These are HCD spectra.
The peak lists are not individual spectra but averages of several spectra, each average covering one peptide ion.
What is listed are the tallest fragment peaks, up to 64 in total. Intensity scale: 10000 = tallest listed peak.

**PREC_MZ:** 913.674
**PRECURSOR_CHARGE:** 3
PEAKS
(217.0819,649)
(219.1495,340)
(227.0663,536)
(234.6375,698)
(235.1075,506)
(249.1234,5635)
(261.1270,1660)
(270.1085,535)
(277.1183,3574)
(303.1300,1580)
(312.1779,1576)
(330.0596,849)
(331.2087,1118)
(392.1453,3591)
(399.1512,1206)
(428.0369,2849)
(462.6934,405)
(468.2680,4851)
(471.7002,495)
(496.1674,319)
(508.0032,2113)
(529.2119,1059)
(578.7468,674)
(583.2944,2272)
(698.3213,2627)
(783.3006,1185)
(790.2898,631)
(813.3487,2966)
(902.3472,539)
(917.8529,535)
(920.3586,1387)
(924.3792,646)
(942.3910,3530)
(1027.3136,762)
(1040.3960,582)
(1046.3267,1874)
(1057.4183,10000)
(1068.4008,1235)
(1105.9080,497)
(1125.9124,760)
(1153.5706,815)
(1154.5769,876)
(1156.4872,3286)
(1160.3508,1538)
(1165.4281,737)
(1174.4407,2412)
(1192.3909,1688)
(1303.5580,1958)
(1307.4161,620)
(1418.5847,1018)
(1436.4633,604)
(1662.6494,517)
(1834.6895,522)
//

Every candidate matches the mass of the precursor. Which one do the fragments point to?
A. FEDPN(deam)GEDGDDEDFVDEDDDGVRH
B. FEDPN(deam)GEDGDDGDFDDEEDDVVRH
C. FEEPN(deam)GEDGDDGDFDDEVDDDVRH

A, namely FEDPN(deam)GEDGDDEDFVDEDDDGVRH.

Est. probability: 0.99
Peak labels:
y4^2+: 234.6375
a2: 249.1234
internal PN(deam)G: 270.1085
b2: 277.1183
y2: 312.1779
b3: 392.1453
internal PN(deam)GE: 399.1512
y8-H2O^2+: 462.6934
y4: 468.2680
y8^2+: 471.7002
y9^2+: 529.2119
y10^2+: 578.7468
y5: 583.2944
y6: 698.3213
y21^3+: 783.3006
b7: 790.2898
y7: 813.3487
y16^2+: 917.8529
y8-H2O: 924.3792
y8: 942.3910
y9-NH3: 1040.3960
y9: 1057.4183
y19^2+: 1068.4008
y20^2+: 1125.9124
y10: 1156.4872
y21-H2O^2+: 1165.4281
y21^2+: 1174.4407
b11: 1192.3909
y11: 1303.5580
y12: 1418.5847
b13: 1436.4633
y14: 1662.6494
y16: 1834.6895